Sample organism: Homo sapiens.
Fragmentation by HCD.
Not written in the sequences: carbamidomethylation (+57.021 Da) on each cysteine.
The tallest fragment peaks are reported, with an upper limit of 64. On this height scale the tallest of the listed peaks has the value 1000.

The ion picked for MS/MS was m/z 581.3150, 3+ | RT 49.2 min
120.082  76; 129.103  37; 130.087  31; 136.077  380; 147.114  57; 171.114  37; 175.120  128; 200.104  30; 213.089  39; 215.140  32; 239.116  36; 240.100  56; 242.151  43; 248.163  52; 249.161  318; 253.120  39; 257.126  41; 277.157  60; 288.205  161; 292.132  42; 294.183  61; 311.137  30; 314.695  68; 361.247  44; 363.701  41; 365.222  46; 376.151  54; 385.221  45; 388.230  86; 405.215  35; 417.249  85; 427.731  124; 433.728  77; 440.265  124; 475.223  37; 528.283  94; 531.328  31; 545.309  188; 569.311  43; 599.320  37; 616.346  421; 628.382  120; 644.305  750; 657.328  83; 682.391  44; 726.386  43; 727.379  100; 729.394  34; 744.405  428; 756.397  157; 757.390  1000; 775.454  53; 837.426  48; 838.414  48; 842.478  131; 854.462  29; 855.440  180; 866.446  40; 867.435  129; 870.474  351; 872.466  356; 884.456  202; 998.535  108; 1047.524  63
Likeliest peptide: RLDSGDLLQQAQEIR 0.99
Monoisotopic mass: 1740.9119 Da; Precursor error: +6.5 ppm; Backbone bonds with an ion: 10 of 14; Taxon: Homo sapiens; Stretches of unproven order: R1-D3, S4-D6
Explained peaks:
120.082  76 = unassigned; 129.103  37 = unassigned; 130.087  31 = unassigned; 136.077  380 = unassigned; 147.114  57 = unassigned; 171.114  37 = unassigned; 175.120  128 = y1; 200.104  30 = internal-QA; 213.089  39 = unassigned; 215.140  32 = unassigned; 239.116  36 = unassigned; 240.100  56 = unassigned; 242.151  43 = internal-LQ; 248.163  52 = unassigned; 249.161  318 = unassigned; 253.120  39 = unassigned; 257.126  41 = internal-QQ; 277.157  60 = unassigned; 288.205  161 = y2; 292.132  42 = unassigned; 294.183  61 = unassigned; 311.137  30 = unassigned; 314.695  68 = unassigned; 361.247  44 = unassigned; 363.701  41 = y6-H2O^2+; 365.222  46 = unassigned; 376.151  54 = unassigned; 385.221  45 = b3; 388.230  86 = unassigned; 405.215  35 = unassigned; 417.249  85 = y3; 427.731  124 = y7-H2O^2+; 433.728  77 = unassigned; 440.265  124 = unassigned; 475.223  37 = unassigned; 528.283  94 = y4-NH3; 531.328  31 = unassigned; 545.309  188 = y4; 569.311  43 = unassigned; 599.320  37 = b11^2+; 616.346  421 = y5; 628.382  120 = unassigned; 644.305  750 = b6; 657.328  83 = unassigned; 682.391  44 = unassigned; 726.386  43 = unassigned; 727.379  100 = y6-NH3; 729.394  34 = a7; 744.405  428 = y6; 756.397  157 = unassigned; 757.390  1000 = b7; 775.454  53 = unassigned; 837.426  48 = unassigned; 838.414  48 = unassigned; 842.478  131 = a8; 854.462  29 = y7-H2O; 855.440  180 = y7-NH3; 866.446  40 = unassigned; 867.435  129 = unassigned; 870.474  351 = b8; 872.466  356 = y7; 884.456  202 = unassigned; 998.535  108 = b9; 1047.524  63 = unassigned